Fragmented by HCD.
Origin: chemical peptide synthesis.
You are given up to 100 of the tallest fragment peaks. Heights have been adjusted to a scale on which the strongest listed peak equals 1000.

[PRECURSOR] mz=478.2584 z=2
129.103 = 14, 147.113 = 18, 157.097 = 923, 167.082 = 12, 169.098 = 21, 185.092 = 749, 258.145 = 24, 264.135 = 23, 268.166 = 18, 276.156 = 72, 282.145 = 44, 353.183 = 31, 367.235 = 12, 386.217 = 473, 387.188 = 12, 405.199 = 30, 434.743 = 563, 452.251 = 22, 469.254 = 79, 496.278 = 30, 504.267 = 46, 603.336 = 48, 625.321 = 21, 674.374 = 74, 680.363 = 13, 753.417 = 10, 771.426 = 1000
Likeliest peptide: SPPAVVEEK
Conf.: confident, 99%
PTMs: none | Calculated monoisotopic mass: 954.5022 Da | Precursor error: +0.0 ppm | Explained intensity: 100% | Residues whose order the peaks leave open: none
Fragment annotation: 147.113 [y1+ +K], 276.156 [y2+ +E], 405.199 [y3+ +E], 504.267 [y4+ +V], 603.336 [y5+ +V], 674.374 [y6+ +A], 771.426 [y7+ +P], 386.217 [y7++], 434.743 [y8++ +P], 185.092 [b2+ +SP], 282.145 [b3+ +P], 353.183 [b4+ +A], 452.251 [b5+ +V], 680.363 [b7+ +VE], 129.103 [y1-H2O+], 258.145 [y2-H2O+], 387.188 [y3-H2O+], 753.417 [y7-H2O+], 167.082 [b2-H2O+], 264.135 [b3-H2O+], 157.097 [a2+], 469.254 [precursor-H2O++], 169.098 [int. PA], 268.166 [int. PAV], 367.235 [int. PAVV], 496.278 [int. PAVVE], 625.321 [int. PAVVEE]